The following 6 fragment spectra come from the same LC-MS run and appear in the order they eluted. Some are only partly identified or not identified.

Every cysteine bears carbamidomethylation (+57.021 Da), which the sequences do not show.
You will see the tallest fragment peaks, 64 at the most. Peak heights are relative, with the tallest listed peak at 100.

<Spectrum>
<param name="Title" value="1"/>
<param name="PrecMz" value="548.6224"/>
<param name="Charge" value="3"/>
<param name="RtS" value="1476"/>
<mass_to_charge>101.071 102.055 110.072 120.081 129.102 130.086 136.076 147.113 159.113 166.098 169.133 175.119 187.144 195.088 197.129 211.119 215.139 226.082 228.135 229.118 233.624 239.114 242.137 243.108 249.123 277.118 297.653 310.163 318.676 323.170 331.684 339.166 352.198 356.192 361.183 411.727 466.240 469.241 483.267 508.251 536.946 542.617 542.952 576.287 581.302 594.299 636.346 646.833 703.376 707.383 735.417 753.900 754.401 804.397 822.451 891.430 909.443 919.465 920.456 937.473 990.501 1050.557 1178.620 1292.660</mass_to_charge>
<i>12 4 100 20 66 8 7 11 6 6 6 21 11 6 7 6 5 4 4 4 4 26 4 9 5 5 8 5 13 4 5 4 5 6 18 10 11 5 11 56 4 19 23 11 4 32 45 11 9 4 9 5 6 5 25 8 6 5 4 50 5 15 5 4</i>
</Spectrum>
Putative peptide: VSYLPFTEAFDRAK (prob. 40%)
Matched peaks: imm(E) (102.055) | imm(F) (120.081) | y1-H2O (129.102) | y1-NH3 (130.086) | imm(Y) (136.076) | y1 (147.113) | a2 (159.113) | y5-NH3++ (310.163) | y5++ (318.676) | y8++ (469.241) | parent-H2O+++ (542.617) | parent-NH3+++ (542.952) | y5 (636.346) | b6 (707.383) | b8-H2O (919.465) | y8-NH3 (920.456) | b8 (937.473) | b9-H2O (990.501)

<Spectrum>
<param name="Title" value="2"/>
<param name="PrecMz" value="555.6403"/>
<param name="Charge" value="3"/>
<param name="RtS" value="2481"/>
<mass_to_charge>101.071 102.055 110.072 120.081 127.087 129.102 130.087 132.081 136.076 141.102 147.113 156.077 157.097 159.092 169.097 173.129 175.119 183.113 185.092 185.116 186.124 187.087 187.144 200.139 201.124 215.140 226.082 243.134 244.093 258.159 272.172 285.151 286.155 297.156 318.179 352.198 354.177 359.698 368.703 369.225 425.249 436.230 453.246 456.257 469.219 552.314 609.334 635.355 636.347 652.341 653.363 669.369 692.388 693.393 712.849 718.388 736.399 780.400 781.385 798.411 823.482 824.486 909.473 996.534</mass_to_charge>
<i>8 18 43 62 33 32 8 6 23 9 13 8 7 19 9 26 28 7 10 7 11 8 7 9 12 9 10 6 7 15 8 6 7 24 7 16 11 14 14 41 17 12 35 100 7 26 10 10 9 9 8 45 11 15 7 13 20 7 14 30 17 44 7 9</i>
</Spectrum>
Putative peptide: unknown

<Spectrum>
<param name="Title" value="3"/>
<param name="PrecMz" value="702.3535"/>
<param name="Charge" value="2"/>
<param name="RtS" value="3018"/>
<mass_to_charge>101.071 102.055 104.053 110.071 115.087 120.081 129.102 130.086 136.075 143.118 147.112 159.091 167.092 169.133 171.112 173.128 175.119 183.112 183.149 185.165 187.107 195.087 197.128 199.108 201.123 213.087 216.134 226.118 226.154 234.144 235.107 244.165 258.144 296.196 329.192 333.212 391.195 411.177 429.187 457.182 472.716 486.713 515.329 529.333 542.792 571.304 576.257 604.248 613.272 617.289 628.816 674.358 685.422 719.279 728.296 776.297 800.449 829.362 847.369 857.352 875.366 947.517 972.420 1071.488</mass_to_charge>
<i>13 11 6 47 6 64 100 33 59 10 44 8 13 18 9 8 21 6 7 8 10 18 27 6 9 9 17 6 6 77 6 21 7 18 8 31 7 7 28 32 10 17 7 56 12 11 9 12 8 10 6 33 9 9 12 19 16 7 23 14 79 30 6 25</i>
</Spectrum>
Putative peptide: unassigned

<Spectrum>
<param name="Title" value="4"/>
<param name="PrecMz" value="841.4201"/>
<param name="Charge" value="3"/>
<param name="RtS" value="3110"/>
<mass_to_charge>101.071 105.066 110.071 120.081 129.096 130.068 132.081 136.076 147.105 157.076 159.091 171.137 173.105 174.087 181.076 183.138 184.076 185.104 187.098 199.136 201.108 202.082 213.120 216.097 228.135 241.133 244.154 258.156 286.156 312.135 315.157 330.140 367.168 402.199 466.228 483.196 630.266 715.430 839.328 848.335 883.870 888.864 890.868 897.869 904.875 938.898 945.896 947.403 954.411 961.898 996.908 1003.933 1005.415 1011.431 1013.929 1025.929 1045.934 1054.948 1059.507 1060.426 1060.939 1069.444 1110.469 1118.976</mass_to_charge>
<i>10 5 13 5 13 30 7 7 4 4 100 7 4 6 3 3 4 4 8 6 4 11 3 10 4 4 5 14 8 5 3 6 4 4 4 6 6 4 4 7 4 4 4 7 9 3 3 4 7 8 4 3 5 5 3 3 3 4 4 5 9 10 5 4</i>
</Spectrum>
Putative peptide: no reliable match

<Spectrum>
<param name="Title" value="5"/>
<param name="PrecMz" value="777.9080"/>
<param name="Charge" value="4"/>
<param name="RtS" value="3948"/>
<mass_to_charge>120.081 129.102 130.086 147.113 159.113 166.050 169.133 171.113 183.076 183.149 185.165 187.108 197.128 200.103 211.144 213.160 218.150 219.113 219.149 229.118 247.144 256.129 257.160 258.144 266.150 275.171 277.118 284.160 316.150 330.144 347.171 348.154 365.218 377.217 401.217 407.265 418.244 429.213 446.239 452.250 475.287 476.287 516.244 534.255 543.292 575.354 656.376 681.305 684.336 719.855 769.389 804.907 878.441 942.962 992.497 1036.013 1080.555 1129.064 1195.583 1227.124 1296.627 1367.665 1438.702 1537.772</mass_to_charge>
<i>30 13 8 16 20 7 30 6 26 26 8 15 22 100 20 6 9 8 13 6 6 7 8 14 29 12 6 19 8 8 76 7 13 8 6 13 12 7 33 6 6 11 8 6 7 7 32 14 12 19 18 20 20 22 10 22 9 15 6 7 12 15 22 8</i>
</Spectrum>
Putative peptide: no confident match

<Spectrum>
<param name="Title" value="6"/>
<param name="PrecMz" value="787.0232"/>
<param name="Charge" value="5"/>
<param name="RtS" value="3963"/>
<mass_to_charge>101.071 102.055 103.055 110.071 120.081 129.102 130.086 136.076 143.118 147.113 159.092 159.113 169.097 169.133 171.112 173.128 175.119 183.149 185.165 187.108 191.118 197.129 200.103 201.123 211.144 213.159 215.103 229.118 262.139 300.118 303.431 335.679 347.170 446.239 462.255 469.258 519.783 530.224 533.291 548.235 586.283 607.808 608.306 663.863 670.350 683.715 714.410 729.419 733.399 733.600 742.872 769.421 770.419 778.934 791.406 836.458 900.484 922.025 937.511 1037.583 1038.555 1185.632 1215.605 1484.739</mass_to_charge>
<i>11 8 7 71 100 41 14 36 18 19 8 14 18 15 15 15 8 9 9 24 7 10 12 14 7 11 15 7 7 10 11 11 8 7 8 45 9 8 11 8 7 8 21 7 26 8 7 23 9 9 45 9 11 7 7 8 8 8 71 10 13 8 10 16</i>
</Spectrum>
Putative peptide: no peptide assigned

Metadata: The study covers Homo sapiens and Mycobacterium tuberculosis H37Rv. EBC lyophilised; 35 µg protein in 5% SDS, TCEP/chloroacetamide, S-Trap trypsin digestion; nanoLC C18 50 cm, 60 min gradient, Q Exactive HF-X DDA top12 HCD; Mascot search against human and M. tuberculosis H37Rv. The protease here was trypsin. Analysis was carried out on Q Exactive HF-X.